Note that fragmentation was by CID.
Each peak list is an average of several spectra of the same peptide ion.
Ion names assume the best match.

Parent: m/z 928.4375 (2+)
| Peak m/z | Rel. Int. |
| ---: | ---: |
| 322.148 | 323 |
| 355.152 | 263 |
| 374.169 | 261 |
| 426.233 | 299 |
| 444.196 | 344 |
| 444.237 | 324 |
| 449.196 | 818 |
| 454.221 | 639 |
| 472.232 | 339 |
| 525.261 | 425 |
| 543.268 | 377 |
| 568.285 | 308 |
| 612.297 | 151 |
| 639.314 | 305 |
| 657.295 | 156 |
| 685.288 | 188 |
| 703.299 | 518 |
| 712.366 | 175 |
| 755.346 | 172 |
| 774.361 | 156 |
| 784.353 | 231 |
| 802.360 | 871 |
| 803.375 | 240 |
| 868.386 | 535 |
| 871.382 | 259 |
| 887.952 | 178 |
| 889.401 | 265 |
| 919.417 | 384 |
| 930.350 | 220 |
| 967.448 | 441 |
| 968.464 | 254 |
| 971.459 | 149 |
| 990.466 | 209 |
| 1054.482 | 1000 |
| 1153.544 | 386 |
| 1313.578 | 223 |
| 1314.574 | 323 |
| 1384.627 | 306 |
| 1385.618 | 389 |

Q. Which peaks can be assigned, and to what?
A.
* 322.148 = y2
* 568.285 = y4
* 639.314 = y5
* 868.386 = y7
* 967.448 = y8
* 1054.482 = y9
* 1153.544 = y10
* 1313.578 = y11
* 657.295 = y11^2
* 1384.627 = y12
* 472.232 = b5
* 543.268 = b6
* 703.299 = b7
* 802.360 = b8
* 889.401 = b9
* 355.152 = b4-H2O
* 454.221 = b5-H2O
* 525.261 = b6-H2O
* 685.288 = b7-H2O
* 784.353 = b8-H2O
* 871.382 = b9-H2O
* 444.237 = a5
* 774.361 = a8
* 919.417 = parent-H2O^2
* 803.375 = b8 13C
* 968.464 = y8 13C
* 1314.574 = y11 13C
* 1385.618 = y12 13C

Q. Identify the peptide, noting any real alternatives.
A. GVDTVAC[+57.0215]VSVNDAFVM[+15.9949]R, 0.99